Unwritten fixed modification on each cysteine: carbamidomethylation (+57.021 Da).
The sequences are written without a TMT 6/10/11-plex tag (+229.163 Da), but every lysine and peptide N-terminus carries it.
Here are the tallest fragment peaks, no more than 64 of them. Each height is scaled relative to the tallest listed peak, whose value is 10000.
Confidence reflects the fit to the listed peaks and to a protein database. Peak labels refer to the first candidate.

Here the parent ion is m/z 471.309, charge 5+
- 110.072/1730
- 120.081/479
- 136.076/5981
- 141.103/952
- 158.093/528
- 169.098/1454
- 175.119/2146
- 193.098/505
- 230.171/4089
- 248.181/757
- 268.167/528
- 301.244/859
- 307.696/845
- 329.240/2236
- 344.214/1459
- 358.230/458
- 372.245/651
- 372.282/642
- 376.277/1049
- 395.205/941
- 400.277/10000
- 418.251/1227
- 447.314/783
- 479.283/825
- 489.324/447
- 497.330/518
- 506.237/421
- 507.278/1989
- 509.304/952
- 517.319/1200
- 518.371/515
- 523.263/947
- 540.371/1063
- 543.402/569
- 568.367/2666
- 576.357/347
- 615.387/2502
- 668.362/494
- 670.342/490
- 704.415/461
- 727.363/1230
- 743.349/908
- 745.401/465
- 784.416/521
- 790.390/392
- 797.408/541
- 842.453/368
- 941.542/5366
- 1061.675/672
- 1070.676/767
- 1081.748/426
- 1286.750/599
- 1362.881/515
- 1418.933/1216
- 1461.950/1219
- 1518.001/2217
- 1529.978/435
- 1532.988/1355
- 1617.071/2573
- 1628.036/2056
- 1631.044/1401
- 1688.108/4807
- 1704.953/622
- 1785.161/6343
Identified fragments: 400.277 [b_2], 1785.161 [y_10], 1688.108 [y_9], 230.171 [tag ion], 568.367 [b_4], 1617.071 [y_8], 329.240 [b_1], 1518.001 [y_7], 1418.933 [y_6], 540.371 [a_4], 376.277 [y_1], 301.244 [a_1], 447.314 [y_2], 1061.675 [y_5], 372.282 [a_2], 268.167 [PAV internal], 497.330 [b_3], 704.415 [y_4], 1081.748 [PAVVKK internal], 576.357 [y_3]
ID: VAPAPAVVKKQEAK
ID confidence: 99%
Next best: nothing close
Formula: C97[13C]16H194N22[15N]4O26
Theoretical neutral mass: 2351.5076 Da
Backbone bonds with an ion: 13 of 13
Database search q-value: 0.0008
Source protein: Large ribosomal subunit protein eL8 (RPL7A, P62424)
Position in protein: 12-25
Organism: Homo sapiens
Residues whose order the peaks leave open: none

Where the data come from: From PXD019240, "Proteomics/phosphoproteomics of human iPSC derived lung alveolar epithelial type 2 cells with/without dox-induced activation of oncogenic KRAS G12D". Biological source: Homo sapiens. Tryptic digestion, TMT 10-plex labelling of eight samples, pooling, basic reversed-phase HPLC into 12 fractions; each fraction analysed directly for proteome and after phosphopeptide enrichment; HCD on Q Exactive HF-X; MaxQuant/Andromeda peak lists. Sample conditions: strain: iPSC line with NKX2-1 GFP and SFTPC tdTomato reporters; material: iPSC-derived alveolar epithelial type 2 cells; genotype: doxycycline-inducible KRAS G12D in AAVS1; extract: whole proteome; tmt mix: doxycycline vs vehicle. Digest: trypsin. Recorded on Q Exactive HF-X. These are deconvoluted peaks, so an ion of higher charge, the precursor included, can appear at its 1+ m/z.